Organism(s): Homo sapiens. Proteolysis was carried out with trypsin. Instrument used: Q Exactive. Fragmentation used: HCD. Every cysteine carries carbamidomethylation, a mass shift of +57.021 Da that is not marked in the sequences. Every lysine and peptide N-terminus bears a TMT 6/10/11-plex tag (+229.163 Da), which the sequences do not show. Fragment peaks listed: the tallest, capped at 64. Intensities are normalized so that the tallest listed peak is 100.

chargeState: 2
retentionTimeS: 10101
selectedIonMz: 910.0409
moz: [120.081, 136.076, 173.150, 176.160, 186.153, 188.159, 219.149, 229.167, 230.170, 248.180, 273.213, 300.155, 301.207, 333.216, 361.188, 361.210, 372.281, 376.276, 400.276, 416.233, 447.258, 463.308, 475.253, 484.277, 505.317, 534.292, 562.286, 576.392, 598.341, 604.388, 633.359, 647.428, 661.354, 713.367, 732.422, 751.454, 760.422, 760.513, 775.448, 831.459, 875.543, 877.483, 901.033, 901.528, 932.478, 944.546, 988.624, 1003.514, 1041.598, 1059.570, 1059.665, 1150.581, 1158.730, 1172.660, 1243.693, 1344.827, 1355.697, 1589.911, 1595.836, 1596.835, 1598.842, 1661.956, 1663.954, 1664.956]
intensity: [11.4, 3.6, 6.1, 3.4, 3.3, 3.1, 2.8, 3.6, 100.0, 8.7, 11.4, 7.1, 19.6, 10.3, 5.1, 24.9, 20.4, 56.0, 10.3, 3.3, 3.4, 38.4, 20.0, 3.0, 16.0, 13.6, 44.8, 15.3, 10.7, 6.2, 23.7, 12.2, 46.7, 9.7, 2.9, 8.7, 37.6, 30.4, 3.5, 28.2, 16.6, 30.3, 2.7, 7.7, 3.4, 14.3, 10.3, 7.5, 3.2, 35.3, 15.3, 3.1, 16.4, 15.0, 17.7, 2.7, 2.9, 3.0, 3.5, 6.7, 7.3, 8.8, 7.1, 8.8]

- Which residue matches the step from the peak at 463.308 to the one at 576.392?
  The spacing of 113.084 matches leucine or isoleucine (L/I), whose residue mass is 113.084.

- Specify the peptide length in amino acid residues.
  Its length is 13 residues.

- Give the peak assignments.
  230.17  intact tag
300.16  int. ALD
333.22  a_1
361.21  b_1
376.28  y_1
447.26  a_2
463.31  y_2
475.25  b_2
534.29  a_3
562.29  b_3
576.39  y_3
633.36  a_4
647.43  y_4
661.35  b_4
732.42  a_5
760.42  b_5
760.51  y_5
831.46  b_6
875.54  y_6
901.03  p-H2O++
901.53  p-NH3++
944.55  b_7
988.62  y_7
1059.57  b_8
1059.67  y_8
1158.73  y_9
1172.66  b_9
1243.69  b_10
1344.83  y_11

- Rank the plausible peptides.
  1) MNSVVALDLAISK (confidence 99%)

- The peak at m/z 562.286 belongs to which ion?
  The ion b_3 accounts for m/z 562.286: the first 3 residues (MNS), charge 1+.

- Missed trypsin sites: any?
  No missed cleavages.

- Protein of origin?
  Nidogen-1 (NID1, P14543), residues 1170 to 1182.

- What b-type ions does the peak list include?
  b1, b2, b3, b4, b5, b6, b7, b8, b9 and b10.